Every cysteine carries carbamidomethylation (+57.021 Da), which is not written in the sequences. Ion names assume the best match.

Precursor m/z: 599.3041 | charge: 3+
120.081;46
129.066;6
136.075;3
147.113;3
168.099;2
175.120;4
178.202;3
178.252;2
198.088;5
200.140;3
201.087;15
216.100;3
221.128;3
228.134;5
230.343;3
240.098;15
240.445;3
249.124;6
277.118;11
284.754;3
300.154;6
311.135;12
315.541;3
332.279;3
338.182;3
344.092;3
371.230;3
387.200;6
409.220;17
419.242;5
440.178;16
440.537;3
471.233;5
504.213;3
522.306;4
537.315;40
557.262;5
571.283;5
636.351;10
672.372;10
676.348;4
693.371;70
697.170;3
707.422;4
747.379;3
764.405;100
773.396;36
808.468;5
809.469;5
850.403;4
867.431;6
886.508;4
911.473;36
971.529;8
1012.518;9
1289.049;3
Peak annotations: immonium F at 120.081; internal AG at 129.066; immonium Y at 136.075; y1 at 175.120; internal NT-H2O at 198.088; internal LN-CO at 200.140; internal AE at 201.087; internal NT at 216.100; internal TF-CO at 221.128; internal LN at 228.134; b2-H2O at 240.098; internal TF at 249.124; internal AEV at 300.154; b3-H2O at 311.135; y2 at 338.182; y3 at 409.220; b4-H2O at 440.178; y4 at 522.306; b5 at 557.262; y5 at 636.351; y6-NH3 at 676.348; y6 at 693.371; y7-NH3 at 747.379; y7 at 764.405; b8-H2O at 867.431; y8 at 911.473; y9 at 1012.518
Rank 1: EQAEVLNTFAGNIAYR (0.99)
Modifications: none | Precursor error: +0.2 ppm | Matched intensity: 69% | Bond coverage: 10 of 15 | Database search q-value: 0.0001 | Precursor neutral mass: 1794.890 Da

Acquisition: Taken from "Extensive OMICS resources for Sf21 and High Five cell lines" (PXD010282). Species listed for the study: Spodoptera frugiperda and Trichoplusia ni. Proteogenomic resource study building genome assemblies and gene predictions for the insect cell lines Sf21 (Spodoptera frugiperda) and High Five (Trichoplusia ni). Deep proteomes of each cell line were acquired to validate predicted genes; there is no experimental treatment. Sample conditions: strain: High Five; material: cells; extract: tryptic peptides, high pH reversed-phase prefractionated; method: MaxQuant Andromeda peak list, HCD FTMS. The digestion used trypsin. The peak lists were processed by MaxQuant, which moves fragments of known charge to their 1+ m/z.